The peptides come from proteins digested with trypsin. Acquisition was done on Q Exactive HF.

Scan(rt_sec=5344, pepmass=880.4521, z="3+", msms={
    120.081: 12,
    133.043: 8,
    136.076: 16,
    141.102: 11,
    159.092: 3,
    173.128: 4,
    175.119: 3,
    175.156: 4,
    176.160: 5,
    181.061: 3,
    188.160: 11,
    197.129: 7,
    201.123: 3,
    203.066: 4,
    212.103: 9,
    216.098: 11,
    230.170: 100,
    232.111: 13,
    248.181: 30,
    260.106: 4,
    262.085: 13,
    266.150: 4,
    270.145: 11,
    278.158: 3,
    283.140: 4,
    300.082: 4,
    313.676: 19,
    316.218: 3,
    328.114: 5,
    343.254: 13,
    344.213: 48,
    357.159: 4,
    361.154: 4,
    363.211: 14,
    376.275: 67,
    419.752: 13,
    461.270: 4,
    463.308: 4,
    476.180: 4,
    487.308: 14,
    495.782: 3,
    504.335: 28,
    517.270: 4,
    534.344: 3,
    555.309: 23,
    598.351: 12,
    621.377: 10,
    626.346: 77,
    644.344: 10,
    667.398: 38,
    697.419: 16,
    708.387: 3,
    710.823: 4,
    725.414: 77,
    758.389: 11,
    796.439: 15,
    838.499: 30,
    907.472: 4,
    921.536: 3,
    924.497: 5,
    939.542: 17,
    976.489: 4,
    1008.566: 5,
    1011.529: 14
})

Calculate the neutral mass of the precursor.
2638.334 Da, calculated as (m/z − 1.00728) × 3.

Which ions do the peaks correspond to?
y1 = 376.275; y2 = 504.335; y3 = 667.398; y4 = 796.439; y5 = 924.497; y6 = 1011.529; b1 = 344.213; b3 = 555.309; b4 = 626.346; b5 = 725.414; b6 = 838.499; b7 = 939.542; y2-17 = 487.308; y5-17 = 907.472; b5-17 = 708.387; b7-18 = 921.536; a1 = 316.218; a4 = 598.351; a5 = 697.419; internal SL-28 = 173.128; internal SL = 201.123; internal DS = 203.066; internal PN = 212.103; internal SQ = 216.098; internal C[Carbamidomethyl]V-28 = 232.111; internal C[Carbamidomethyl]V = 260.106; internal TC[Carbamidomethyl] = 262.085; internal PNA = 283.140; internal TC[Carbamidomethyl]V = 361.154; internal TC[Carbamidomethyl]VD = 476.180; imm. C(cam) = 133.043; imm. Y = 136.076; cleaved tag = 230.170

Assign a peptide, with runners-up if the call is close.
* [TMT6plex]-NPNAVLTC[Carbamidomethyl]VDDSLSQEYQK[TMT6plex] 99%